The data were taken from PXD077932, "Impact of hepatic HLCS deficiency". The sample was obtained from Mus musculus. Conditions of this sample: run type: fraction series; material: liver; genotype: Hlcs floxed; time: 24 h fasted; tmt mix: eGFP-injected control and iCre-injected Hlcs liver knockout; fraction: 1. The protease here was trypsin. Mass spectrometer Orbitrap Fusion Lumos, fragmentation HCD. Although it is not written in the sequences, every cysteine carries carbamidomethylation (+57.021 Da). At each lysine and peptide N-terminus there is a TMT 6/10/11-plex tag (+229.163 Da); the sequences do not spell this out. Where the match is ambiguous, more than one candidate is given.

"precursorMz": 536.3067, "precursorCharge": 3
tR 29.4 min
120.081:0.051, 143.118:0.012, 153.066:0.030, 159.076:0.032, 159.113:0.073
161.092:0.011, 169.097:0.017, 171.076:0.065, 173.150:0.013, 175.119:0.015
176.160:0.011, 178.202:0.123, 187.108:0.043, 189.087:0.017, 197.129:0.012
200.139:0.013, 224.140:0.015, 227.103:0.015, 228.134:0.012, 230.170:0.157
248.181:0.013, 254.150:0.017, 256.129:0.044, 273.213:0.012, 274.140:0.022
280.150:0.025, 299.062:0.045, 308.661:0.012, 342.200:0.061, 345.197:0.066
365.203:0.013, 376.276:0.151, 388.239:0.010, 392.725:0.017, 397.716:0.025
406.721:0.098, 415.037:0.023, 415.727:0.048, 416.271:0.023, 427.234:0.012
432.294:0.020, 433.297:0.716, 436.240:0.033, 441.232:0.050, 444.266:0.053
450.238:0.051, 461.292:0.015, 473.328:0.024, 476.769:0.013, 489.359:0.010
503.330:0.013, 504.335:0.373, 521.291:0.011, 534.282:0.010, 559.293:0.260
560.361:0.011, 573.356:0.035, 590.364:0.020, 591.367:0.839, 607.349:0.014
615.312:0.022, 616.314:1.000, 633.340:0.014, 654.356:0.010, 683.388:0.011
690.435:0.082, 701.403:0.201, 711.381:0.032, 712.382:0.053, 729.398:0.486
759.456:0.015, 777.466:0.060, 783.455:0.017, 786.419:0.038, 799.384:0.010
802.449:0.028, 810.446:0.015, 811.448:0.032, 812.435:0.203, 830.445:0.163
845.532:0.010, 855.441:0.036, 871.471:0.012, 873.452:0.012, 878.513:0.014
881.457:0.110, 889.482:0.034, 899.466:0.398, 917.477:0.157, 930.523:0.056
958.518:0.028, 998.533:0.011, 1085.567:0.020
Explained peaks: 159.076 (internal SA), 159.113 (internal SV-28), 161.092 (internal TS-28), 169.097 (internal SV-18), 171.076 (internal TS-18), 187.108 (internal SV), 189.087 (internal TS), 230.170 (tag ion), 256.129 (internal SVS-18), 274.140 (internal SVS), 345.197 (b1), 376.276 (y1), 416.271 (a2), 433.297 (y2), 444.266 (b2), 504.335 (y3), 559.293 (b3), 573.356 (y4-18), 591.367 (y4), 616.314 (b4), 690.435 (y5), 701.403 (a5), 711.381 (b5-18), 729.398 (b5), 759.456 (y6-18), 777.466 (y6), 802.449 (a6), 812.435 (b6-18), 830.445 (b6), 878.513 (y7), 889.482 (a7), 899.466 (b7-18), 917.477 (b7), 998.533 (b8-18), 1085.567 (b9-18)
Plausible peptides:
1. DVDGLTSVSAGK (confident, 99%)
PTMs: only the fixed ones; Molecular formula: C63[13C]8H121N15[15N]2O24; Calculated monoisotopic mass: 1605.8979 Da; Share of listed intensity explained: 79%; Cleavages seen: 11 of 11; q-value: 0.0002; From protein: C-1-tetrahydrofolate synthase, cytoplasmic (Mthfd1, Q922D8); Residues: 123-134; Organism: Mus musculus; Precursor neutral mass: 1605.898 Da; Order not shown by the fragments: none